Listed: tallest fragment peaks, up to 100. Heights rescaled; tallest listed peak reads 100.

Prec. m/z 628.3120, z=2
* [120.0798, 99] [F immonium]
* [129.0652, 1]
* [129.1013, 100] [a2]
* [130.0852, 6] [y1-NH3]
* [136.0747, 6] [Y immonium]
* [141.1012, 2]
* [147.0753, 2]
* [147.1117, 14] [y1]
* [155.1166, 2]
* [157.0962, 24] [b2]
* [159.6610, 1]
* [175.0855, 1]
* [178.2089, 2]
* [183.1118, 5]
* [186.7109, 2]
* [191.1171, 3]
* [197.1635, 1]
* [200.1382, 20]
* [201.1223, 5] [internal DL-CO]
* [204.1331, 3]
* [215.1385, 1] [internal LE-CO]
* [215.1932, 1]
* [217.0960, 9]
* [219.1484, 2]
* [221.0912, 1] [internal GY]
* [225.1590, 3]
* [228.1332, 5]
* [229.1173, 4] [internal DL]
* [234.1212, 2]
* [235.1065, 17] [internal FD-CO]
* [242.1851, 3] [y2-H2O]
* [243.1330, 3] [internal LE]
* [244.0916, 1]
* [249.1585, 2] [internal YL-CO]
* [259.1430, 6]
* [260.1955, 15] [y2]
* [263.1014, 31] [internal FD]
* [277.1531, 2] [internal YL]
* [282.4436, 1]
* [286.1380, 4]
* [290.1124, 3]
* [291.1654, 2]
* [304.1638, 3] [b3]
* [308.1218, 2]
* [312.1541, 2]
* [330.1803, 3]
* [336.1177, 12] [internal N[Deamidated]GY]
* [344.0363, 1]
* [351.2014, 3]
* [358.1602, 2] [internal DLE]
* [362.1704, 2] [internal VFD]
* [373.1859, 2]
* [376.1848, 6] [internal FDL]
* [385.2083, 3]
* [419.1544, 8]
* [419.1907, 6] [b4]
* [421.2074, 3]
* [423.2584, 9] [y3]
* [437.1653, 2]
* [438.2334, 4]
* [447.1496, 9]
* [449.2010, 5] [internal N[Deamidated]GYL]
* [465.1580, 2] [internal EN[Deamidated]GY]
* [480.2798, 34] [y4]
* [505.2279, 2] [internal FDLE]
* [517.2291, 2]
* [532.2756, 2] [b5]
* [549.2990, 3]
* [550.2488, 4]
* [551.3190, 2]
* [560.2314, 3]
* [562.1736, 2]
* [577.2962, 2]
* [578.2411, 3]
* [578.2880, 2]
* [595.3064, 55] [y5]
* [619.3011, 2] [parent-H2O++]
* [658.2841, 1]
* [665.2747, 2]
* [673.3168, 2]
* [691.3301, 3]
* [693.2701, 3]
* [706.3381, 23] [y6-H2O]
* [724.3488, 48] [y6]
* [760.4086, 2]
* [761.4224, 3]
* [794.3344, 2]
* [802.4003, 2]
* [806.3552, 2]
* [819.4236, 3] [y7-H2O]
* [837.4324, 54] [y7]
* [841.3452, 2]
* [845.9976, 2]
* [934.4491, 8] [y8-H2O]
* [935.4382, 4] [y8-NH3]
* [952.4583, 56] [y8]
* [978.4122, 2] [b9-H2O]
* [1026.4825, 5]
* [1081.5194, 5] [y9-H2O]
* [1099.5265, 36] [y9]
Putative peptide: GVFDLEN[Deamidated]GYLK
Probability: 0.99
Modified residues: deamidation on N7
Monoisotopic mass: 1254.6132 Da
Error: -3.0 ppm
Explained intensity: 80%
Bonds covered: 9 of 10
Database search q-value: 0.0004
Protein: AsmA family protein (Fjoh_1548, A5FJN3)
Species: Flavobacterium johnsoniae
Measured neutral mass: 1254.609 Da

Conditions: Origin (species): Flavobacterium johnsoniae UW101. Enzyme: trypsin. Note that the instrument was Orbitrap Fusion Lumos.